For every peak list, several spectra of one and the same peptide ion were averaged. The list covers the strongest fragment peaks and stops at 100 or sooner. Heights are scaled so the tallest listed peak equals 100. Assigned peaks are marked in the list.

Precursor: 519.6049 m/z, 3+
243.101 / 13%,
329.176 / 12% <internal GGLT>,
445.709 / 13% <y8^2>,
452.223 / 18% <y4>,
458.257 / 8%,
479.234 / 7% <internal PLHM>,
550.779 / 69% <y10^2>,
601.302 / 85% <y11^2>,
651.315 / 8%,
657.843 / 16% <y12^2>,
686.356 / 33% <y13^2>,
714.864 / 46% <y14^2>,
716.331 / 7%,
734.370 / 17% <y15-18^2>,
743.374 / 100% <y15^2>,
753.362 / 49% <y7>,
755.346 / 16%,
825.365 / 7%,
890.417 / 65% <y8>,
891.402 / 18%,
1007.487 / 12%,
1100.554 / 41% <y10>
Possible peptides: {"AGGGLTPLHMAVGYGR": 0.99}
Modified residues: none; Elemental formula: C68H109N21O19S; Calculated mass: 1555.7929 Da; Matched intensity: 87%; Bonds covered: 9 of 15

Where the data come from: Source species: Zea mays. Method used for fragmentation: CID.